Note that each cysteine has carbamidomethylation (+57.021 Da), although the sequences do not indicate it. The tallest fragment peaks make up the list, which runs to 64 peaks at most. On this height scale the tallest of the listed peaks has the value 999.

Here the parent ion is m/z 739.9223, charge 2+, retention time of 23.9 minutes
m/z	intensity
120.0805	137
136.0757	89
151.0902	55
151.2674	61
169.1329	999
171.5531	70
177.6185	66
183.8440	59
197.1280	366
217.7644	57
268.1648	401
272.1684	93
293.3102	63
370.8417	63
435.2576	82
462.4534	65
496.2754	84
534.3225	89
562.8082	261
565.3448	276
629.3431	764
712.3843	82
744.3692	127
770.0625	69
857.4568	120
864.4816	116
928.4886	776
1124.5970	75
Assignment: QLIPVALDPIM[Oxidation]PR
How sure: near certain, 99%
Close rivals: n/a
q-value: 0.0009
Protein: Uncharacterized protein (DDB_G0287833, Q54JR7)
Position in protein: 276-288
Taxon: Dictyostelium discoideum
Order taken from the database: Q1-I3, P4-V5, P9-M11, P12-R13
Peaks accounted for:
  169.1329 int(PV-CO)
  928.4886 y8
  629.3431 y5
  268.1648 int(PVA)
  197.1280 int(PV)
  565.3448 y5-CH4SO
  562.8082 y10++
  744.3692 y6
  857.4568 y7
  272.1684 y2
  534.3225 b5-NH3
  496.2754 int(PVALD)
  435.2576 b4-NH3
  1124.5970 y10

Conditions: Organisms in this study: Dictyostelium discoideum and Salmonella enterica subsp. enterica serovar Typhimurium str. 14028S. Protease: trypsin. Instrument = Q Exactive; fragmentation = HCD.